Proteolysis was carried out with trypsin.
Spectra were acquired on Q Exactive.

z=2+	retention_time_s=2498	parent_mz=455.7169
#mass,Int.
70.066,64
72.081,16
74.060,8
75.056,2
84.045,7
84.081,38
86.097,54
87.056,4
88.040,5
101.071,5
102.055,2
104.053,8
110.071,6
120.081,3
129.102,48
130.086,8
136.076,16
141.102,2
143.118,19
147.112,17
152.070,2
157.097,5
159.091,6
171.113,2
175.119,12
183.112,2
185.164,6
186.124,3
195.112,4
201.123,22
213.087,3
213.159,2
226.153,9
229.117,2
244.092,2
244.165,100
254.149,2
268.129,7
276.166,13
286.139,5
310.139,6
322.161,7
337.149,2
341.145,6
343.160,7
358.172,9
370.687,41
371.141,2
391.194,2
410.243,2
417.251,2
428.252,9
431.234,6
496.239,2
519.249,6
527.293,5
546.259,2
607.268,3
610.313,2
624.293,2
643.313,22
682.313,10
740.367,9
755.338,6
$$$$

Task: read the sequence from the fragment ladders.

Precursor at m/z 455.7169 and 2+, hence neutral mass 909.419 Da.

y-ion series, C-terminus onward, starting at 19.018 (water plus a proton):
y1 175.119: +156.101 = R
y2 276.166: +101.047 = T
y3 391.194: +115.028 = D
y4 519.249: +128.055 = Q
y5 682.313: +163.064 = Y
Gap from the last y ion to MH+: 228.11 = maybe D + L/I, or E + V; order not shown

The steps fix (228.11 Da)YQDTR, where a mass stands for residues that they leave open.

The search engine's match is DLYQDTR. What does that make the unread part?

The gap of 228.11 is DL, calculated 228.111.
The peptide's calculated mass is 909.419 Da.

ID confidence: 95%
Fragment ions: {"74.060": "immonium T", "84.045": "immonium Q-NH3", "86.097": "immonium L/I", "88.040": "a1+", "101.071": "immonium Q", "136.076": "immonium Y", "175.119": "y1+", "201.123": "a2+", "229.117": "b2+", "276.166": "y2+", "391.194": "y3+", "519.249": "y4+", "682.313": "y5+"}